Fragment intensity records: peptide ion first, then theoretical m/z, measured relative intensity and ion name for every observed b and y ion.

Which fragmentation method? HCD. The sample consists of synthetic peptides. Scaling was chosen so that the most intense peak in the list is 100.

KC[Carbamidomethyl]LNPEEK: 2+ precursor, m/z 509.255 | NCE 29
MZ=147.113|INT=26 y1
MZ=276.155|INT=36 y2
MZ=289.133|INT=4 b2
MZ=502.251|INT=44 y4
MZ=516.260|INT=14 b4
MZ=616.294|INT=19 y5
MZ=729.378|INT=38 y6
MZ=742.355|INT=28 b6
MZ=871.398|INT=22 b7
MZ=889.408|INT=100 y7

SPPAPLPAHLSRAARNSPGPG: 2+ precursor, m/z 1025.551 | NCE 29
MZ=173.092|INT=13 y2
MZ=185.092|INT=25 b2
MZ=282.145|INT=20 b3
MZ=327.166|INT=34 y4
MZ=353.182|INT=34 b4
MZ=563.319|INT=25 b6
MZ=660.350|INT=10 y13++
MZ=731.409|INT=9 b8
MZ=744.395|INT=53 y15++
MZ=761.934|INT=47 b15++
MZ=818.955|INT=41 b16++
MZ=826.417|INT=17 y9
MZ=849.463|INT=54 y17++
MZ=862.471|INT=52 b17++
MZ=933.508|INT=100 y19++
MZ=939.508|INT=32 b19++
MZ=981.552|INT=12 b10
MZ=982.035|INT=48 y20++
MZ=982.518|INT=35 y10
MZ=988.035|INT=23 b20++

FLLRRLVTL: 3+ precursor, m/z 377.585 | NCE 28
MZ=132.102|INT=24 y1
MZ=343.727|INT=16 b5++
MZ=379.256|INT=9 y6++
MZ=400.269|INT=15 b6++
MZ=435.798|INT=100 y7++
MZ=449.803|INT=28 b7++
MZ=492.340|INT=95 y8++
MZ=500.327|INT=37 b8++

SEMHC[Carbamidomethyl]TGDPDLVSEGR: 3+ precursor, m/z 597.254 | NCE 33
MZ=175.119|INT=12 y1
MZ=217.082|INT=7 b2
MZ=232.140|INT=17 y2
MZ=361.183|INT=10 y3
MZ=436.727|INT=16 y8++
MZ=448.215|INT=100 y4
MZ=459.658|INT=5 b8++
MZ=485.181|INT=9 b4
MZ=508.184|INT=2 b9++
MZ=547.283|INT=76 y5
MZ=565.698|INT=5 b10++
MZ=622.240|INT=4 b11++
MZ=645.212|INT=6 b5
MZ=660.367|INT=26 y6
MZ=746.260|INT=3 b6
MZ=775.394|INT=16 y7
MZ=803.281|INT=3 b7
MZ=872.447|INT=9 y8
MZ=918.308|INT=40 b8
MZ=1130.388|INT=25 b10
MZ=1243.472|INT=6 b11

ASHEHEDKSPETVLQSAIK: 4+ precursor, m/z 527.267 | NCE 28
MZ=147.113|INT=10 y1
MZ=159.076|INT=3 b2
MZ=260.197|INT=5 y2
MZ=273.666|INT=1 y5++
MZ=281.622|INT=4 b5++
MZ=296.135|INT=3 b3
MZ=330.208|INT=16 y6++
MZ=331.234|INT=5 y3
MZ=346.143|INT=4 b6++
MZ=373.500|INT=2 b10+++
MZ=379.742|INT=2 y7++
MZ=403.657|INT=1 b7++
MZ=416.514|INT=11 b11+++
MZ=418.266|INT=32 y4
MZ=425.178|INT=3 b4
MZ=430.266|INT=1 y8++
MZ=450.197|INT=22 b12+++
MZ=467.704|INT=2 b8++
MZ=483.220|INT=10 b13+++
MZ=511.220|INT=4 b9++
MZ=520.914|INT=2 b14+++
MZ=543.314|INT=1 y10++
MZ=546.325|INT=56 y5
MZ=559.747|INT=2 b10++
MZ=562.237|INT=5 b5
MZ=563.601|INT=1 b15+++
MZ=604.311|INT=1 y16+++
MZ=624.268|INT=16 b11++
MZ=649.997|INT=6 y17+++
MZ=659.409|INT=100 y6
MZ=674.792|INT=47 b12++
MZ=679.008|INT=4 y18+++
MZ=691.279|INT=3 b6
MZ=724.326|INT=30 b13++
MZ=758.477|INT=16 y7
MZ=780.868|INT=6 b14++
MZ=806.306|INT=4 b7
MZ=859.525|INT=10 y8
MZ=934.401|INT=3 b8
MZ=1021.433|INT=3 b9

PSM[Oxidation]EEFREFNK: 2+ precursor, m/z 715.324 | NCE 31
MZ=147.113|INT=53 y1
MZ=185.092|INT=57 b2
MZ=261.156|INT=53 y2
MZ=332.127|INT=24 b3
MZ=408.224|INT=25 y3
MZ=511.716|INT=9 b8++
MZ=537.267|INT=8 y4
MZ=590.213|INT=12 b5
MZ=623.282|INT=57 y9++
MZ=642.272|INT=36 b10++
MZ=666.798|INT=100 y10++
MZ=693.368|INT=29 y5
MZ=840.436|INT=61 y6
MZ=893.382|INT=8 b7
MZ=969.479|INT=56 y7
MZ=1022.425|INT=27 b8
MZ=1098.521|INT=94 y8
MZ=1169.493|INT=31 b9
MZ=1245.557|INT=28 y9
MZ=1283.536|INT=10 b10
MZ=1332.589|INT=41 y10

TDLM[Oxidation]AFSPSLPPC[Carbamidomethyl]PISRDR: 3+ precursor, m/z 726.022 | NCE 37
MZ=175.119|INT=100 y1
MZ=217.082|INT=27 b2
MZ=330.166|INT=23 b3
MZ=500.753|INT=10 y8++
MZ=549.280|INT=62 y9++
MZ=649.338|INT=24 y11++
MZ=697.864|INT=44 y12++
MZ=741.380|INT=24 y13++
MZ=814.914|INT=16 y14++
MZ=850.433|INT=26 y15++
MZ=980.493|INT=11 y17++
MZ=1000.499|INT=11 y8
MZ=1097.552|INT=11 y9

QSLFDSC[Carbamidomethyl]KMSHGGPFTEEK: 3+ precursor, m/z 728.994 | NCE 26
MZ=147.113|INT=34 y1
MZ=216.098|INT=40 b2
MZ=276.155|INT=29 y2
MZ=329.182|INT=24 b3
MZ=501.238|INT=13 y9++
MZ=544.754|INT=7 y10++
MZ=797.853|INT=53 y14++
MZ=855.367|INT=64 y15++
MZ=864.410|INT=42 y8
MZ=928.901|INT=100 y16++
MZ=985.443|INT=51 y17++
MZ=1028.959|INT=29 y18++

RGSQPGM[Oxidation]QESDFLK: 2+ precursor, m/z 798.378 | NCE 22
MZ=147.113|INT=69 y1
MZ=260.197|INT=42 y2
MZ=407.265|INT=100 y3
MZ=429.220|INT=69 b4
MZ=522.292|INT=22 y4
MZ=595.249|INT=42 b11++
MZ=609.324|INT=41 y5
MZ=668.783|INT=56 b12++
MZ=1074.463|INT=22 b10
MZ=1167.535|INT=35 y10
MZ=1189.490|INT=72 b11
MZ=1336.559|INT=38 b12
MZ=1449.643|INT=77 b13